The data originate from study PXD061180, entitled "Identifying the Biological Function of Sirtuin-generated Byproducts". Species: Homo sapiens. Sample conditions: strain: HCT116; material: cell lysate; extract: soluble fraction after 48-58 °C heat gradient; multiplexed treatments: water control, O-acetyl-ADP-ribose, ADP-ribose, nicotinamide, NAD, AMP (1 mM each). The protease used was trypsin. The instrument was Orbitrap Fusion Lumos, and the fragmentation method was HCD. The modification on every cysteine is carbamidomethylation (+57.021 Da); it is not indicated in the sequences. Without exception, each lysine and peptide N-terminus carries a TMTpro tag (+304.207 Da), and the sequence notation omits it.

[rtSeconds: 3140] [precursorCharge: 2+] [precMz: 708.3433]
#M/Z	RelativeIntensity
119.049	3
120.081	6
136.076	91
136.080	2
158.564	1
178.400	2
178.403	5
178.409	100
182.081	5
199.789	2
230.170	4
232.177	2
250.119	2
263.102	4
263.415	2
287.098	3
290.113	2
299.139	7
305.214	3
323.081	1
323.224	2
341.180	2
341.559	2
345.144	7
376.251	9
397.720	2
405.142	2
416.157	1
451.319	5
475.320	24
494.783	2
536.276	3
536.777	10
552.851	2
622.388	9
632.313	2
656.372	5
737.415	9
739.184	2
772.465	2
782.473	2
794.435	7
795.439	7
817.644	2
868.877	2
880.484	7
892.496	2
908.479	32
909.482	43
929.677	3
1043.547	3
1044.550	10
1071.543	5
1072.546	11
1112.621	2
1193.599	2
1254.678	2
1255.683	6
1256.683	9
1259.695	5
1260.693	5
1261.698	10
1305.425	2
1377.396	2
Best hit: AVFDGNYYY [confident]
Mods: only the fixed ones | Molecular formula: C62[13C]7H91N11[15N]2O19 | Explained intensity: 42% | Organism: Homo sapiens | Termini: one end was not made by the enzyme
Assignments: 120.081 F immonium | 136.076 Y immonium | 182.081 y1 | 287.098 internal DGN | 305.214 cleaved tag | 345.144 y2 | 376.251 b1 | 475.320 b2 | 622.388 b3 | 737.415 b4 | 794.435 b5 | 880.484 a6 | 908.479 b6 | 1043.547 a7 | 1071.543 b7